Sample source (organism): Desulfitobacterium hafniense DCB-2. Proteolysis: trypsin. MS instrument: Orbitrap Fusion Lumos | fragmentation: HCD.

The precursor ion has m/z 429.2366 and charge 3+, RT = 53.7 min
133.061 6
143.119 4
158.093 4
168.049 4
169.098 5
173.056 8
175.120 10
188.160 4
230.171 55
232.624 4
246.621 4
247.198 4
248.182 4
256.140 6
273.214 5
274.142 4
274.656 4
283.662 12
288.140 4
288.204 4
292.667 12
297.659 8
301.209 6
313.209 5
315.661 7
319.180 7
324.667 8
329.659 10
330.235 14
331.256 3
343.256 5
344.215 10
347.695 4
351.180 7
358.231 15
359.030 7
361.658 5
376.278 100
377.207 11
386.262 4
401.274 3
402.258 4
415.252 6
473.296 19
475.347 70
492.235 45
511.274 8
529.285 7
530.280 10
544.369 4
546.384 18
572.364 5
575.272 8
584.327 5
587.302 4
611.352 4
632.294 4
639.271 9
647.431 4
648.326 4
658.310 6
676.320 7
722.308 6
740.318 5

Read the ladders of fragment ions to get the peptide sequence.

The precursor m/z of 429.2366 at charge 3+ translates to a neutral mass of 1284.688 Da.

The y-ion series, read from the C-terminus, with a start of 19.018 (water plus a proton):
y1 376.278: +357.260 = K(+229.16)
y2 475.347: +99.069 = V
y3 546.384: +71.037 = A
y4 647.431: +101.047 = T
Mass difference, last y ion to MH+: 638.26 = a gap, not read here

Series: b; read from: N-terminus; start: a proton (1.007):
b1 377.207: +376.200 = M(+15.99) with the terminal +229.16
b2 492.235: +115.028 = D
b3 639.271: +147.036 = M(+15.99)
b4 740.318: +101.047 = T
From the last b ion up to MH+ less water: 527.37 = a gap, not read here

Sequence matched: (+229.16)-M(+15.99)DM(+15.99)TAVK(+229.16) (theoretical mass 1284.682 Da).

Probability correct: 99%
Identified fragments:
  376.278 y1
  475.347 y2
  546.384 y3
  647.431 y4
  377.207 b1
  492.235 b2
  639.271 b3
  740.318 b4
  575.272 b3-64
  676.320 b4-64
  722.308 b4-18
  230.171 intact tag